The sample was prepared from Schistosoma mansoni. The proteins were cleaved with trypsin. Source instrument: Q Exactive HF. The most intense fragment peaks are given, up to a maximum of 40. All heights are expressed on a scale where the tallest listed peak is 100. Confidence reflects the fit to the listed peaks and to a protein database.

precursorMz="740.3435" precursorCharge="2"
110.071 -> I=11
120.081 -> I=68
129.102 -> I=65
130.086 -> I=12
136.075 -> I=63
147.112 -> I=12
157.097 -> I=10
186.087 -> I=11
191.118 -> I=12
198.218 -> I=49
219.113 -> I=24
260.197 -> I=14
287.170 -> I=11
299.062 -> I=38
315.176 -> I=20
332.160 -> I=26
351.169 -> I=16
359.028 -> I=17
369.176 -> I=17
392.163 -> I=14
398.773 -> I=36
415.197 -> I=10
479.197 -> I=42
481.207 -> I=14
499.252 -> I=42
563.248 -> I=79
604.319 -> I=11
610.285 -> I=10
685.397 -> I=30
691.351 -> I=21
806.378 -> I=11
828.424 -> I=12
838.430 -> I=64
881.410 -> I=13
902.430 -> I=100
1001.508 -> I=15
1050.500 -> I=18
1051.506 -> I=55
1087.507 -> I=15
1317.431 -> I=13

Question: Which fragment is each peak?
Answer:
147.112  y1 +K
351.169  y3 +M(ox)G
563.248  y5 +PD
902.430  y8 +PIE
1001.508  y9 +V
332.160  b3 +SPF
479.197  b4 +M(ox)
129.102  y1-H2O
130.086  y1-NH3
287.170  y3-CH4SO
499.252  y5-CH4SO
838.430  y8-CH4SO
415.197  b4-CH4SO
157.097  a2
392.163  internal PFM(ox)
120.081  immonium F

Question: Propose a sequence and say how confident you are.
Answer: SPFM(ox)VPIEPDM(ox)GK
Match probability: 99%
Other possibilities: none close

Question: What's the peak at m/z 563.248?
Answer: The signal at m/z 563.248 is annotated y5: the last 5 residues (PDMGK), charge 1+.

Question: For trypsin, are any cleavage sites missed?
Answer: There are none.

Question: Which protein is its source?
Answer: Filamin (A0A5K4E8T7), residues 814 to 826; it is shared, with other genes numbering 4.